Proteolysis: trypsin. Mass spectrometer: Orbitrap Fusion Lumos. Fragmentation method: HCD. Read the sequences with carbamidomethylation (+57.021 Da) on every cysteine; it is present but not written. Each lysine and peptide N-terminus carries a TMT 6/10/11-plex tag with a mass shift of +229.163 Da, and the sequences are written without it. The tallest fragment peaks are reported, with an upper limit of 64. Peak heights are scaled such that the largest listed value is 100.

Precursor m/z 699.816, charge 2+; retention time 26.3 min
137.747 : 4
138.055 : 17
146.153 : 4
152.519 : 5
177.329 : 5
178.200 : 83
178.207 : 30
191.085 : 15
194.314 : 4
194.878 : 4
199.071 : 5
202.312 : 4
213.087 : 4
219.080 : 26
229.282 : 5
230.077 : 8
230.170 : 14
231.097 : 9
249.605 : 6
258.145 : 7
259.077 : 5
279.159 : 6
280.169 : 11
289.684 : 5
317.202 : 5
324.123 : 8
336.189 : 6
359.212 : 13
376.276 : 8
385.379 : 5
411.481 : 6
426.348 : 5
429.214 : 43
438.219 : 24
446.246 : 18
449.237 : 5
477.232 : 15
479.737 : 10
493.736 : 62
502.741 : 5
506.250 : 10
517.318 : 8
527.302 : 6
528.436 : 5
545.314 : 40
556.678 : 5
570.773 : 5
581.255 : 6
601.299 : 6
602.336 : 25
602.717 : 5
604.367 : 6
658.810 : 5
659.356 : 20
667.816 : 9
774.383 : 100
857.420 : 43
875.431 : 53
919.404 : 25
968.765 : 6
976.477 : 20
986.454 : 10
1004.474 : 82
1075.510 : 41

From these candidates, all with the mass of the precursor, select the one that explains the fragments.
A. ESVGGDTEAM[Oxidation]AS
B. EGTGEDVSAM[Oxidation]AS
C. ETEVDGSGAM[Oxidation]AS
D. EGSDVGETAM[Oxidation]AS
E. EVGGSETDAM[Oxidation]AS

A fits best. In terms of matched b and y ions, the counts are 10 for A, 5 for B, 4 for C, 5 for D and 5 for E.

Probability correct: 99%
Peak identities:
324.123	y3+
359.212	b1+
446.246	b2+
545.314	b3+
602.336	b4+
659.356	b5+
774.383	b6+
875.431	b7+
1004.474	b8+
1075.510	b9+
527.302	b3-H2O+
857.420	b7-H2O+
517.318	a3+
976.477	a8+
667.816	precursor-CH4SO++
191.085	int(AM[Oxidation]-CO)
213.087	int(TE-H2O)
219.080	int(AM[Oxidation])
230.077	int(GGD)
231.097	int(TE)
230.170	whole tag